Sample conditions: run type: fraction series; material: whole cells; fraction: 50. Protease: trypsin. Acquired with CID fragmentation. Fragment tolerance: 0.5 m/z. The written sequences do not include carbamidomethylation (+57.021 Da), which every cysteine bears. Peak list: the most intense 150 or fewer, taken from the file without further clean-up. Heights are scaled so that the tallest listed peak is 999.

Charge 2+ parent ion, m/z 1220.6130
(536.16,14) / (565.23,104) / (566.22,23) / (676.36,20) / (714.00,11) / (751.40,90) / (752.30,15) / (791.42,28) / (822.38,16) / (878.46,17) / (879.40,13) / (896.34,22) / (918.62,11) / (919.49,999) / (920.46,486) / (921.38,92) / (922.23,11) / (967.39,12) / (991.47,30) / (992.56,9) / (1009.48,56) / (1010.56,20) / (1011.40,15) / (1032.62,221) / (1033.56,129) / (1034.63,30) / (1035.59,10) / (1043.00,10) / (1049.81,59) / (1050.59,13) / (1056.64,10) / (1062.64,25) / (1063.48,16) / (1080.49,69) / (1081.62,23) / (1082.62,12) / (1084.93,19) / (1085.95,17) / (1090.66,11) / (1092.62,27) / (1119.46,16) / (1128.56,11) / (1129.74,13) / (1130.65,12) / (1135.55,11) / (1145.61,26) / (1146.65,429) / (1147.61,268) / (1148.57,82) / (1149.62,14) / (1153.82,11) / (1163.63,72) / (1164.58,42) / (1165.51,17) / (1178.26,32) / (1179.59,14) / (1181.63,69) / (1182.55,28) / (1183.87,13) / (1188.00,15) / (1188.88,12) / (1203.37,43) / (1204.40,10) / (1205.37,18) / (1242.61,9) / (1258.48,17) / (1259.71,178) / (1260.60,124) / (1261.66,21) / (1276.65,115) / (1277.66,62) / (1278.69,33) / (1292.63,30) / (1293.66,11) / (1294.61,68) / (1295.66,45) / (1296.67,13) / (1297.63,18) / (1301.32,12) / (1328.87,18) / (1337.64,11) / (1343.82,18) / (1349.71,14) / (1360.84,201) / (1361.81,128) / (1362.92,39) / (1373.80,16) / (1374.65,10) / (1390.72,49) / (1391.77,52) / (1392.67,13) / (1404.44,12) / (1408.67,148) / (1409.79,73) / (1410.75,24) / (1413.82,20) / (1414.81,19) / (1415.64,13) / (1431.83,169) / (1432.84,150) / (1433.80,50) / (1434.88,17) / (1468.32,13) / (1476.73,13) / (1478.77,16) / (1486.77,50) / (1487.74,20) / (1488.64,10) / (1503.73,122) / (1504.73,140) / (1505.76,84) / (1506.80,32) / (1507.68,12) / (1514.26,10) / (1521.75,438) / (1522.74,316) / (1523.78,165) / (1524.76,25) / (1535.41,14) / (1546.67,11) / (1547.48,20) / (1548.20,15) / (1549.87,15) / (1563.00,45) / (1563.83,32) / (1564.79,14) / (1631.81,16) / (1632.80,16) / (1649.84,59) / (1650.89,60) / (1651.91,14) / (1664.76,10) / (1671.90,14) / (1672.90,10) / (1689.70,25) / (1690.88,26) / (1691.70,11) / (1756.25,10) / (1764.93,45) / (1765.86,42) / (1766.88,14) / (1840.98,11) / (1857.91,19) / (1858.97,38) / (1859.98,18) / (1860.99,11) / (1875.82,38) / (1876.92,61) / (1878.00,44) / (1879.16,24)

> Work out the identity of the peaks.
565.23 y5+ | 751.40 y6+ | 919.49 y8+ | 1032.62 y9+ | 1146.65 y10+ | 1259.71 y11+ | 1360.84 y12+ | 1431.83 y13+ | 1649.84 y15+ | 1764.93 y16+ | 676.36 b6+ | 791.42 b7+ | 1009.48 b9+ | 1080.49 b10+ | 1181.63 b11+ | 1294.61 b12+ | 1408.67 b13+ | 1521.75 b14+ | 1689.70 b16+ | 1875.82 b17+ | 991.47 b9-H2O+ | 1163.63 b11-H2O+ | 1276.65 b12-H2O+ | 1390.72 b13-H2O+ | 1391.77 b13-NH3+ | 1503.73 b14-H2O+ | 1504.73 b14-NH3+ | 1858.97 b17-NH3+ | 566.22 y5+ isotope | 752.30 y6+ isotope | 920.46 y8+ isotope | 992.56 b9-H2O+ isotope | 1010.56 b9+ isotope | 1033.56 y9+ isotope | 1081.62 b10+ isotope | 1147.61 y10+ isotope | 1164.58 b11-H2O+ isotope | 1182.55 b11+ isotope | 1260.60 y11+ isotope | 1277.66 b12-H2O+ isotope | 1295.66 b12+ isotope | 1361.81 y12+ isotope | 1392.67 b13-NH3+ isotope | 1409.79 b13+ isotope | 1432.84 y13+ isotope | 1505.76 b14-NH3+ isotope | 1522.74 b14+ isotope | 1650.89 y15+ isotope | 1690.88 b16+ isotope | 1765.86 y16+ isotope

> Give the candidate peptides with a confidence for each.
LAACFLDSMATLNLPAWGYGIR [very strong, 99%]

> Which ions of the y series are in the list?
y5, y6, y8, y9, y10, y11, y12, y13, y15 and y16.

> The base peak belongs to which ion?
Assignment for m/z 919.49: y8+, i.e. the last 8 residues (PAWGYGIR), charge 1+.